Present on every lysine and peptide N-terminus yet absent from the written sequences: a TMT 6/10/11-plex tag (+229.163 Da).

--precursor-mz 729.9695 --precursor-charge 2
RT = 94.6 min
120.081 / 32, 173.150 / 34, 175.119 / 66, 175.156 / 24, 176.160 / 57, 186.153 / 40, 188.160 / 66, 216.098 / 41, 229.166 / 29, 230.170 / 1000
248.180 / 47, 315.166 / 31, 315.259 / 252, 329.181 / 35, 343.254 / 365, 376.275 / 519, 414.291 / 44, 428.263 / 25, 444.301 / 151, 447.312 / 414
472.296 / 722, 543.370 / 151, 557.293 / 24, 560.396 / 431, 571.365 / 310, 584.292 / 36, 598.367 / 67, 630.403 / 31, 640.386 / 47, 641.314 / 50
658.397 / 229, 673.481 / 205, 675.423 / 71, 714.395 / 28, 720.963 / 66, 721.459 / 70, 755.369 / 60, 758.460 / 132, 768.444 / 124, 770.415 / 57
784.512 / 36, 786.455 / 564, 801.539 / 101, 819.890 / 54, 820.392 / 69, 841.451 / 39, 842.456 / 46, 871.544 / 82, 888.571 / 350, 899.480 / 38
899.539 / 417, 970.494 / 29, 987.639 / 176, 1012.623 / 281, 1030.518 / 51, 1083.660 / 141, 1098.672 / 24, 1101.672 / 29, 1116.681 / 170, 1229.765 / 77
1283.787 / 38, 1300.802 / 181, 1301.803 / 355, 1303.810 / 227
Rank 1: LEVSQILAK (high, 99%)
Chemical formula: C61[13C]8H121N13[15N]2O18 | Calculated monoisotopic mass: 1457.9223 Da | Share of listed intensity explained: 79% | Protein: Nucleotide exchange factor Sil1 (Sil1, Q9VBV5) | Location: 407-415 | Organism: Drosophila melanogaster
Ions assigned: [(216.098, "int SQ"), (230.170, "cleaved tag"), (315.166, "int VSQ"), (315.259, "a1"), (329.181, "int SQI"), (343.254, "b1"), (376.275, "y1"), (444.301, "a2"), (447.312, "y2"), (472.296, "b2"), (543.370, "a3"), (560.396, "y3"), (571.365, "b3"), (630.403, "a4"), (640.386, "b4-18"), (658.397, "b4"), (673.481, "y4"), (720.963, "p-18^2"), (721.459, "p-17^2"), (758.460, "a5"), (768.444, "b5-18"), (784.512, "y5-17"), (786.455, "b5"), (801.539, "y5"), (871.544, "y6-17"), (888.571, "y6"), (899.539, "b6"), (987.639, "y7"), (1012.623, "b7"), (1083.660, "b8"), (1098.672, "y8-18"), (1116.681, "y8")]

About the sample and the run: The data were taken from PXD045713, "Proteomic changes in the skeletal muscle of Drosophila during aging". The sample derives from Drosophila melanogaster. Conditions of this sample: run type: fraction series; strain: w1118; material: thorax (skeletal muscle), male; mixed conditions: age 1 week and 8 weeks; fraction: 6. The protease here was trypsin. MS/MS on Orbitrap Fusion, fragmentation by HCD.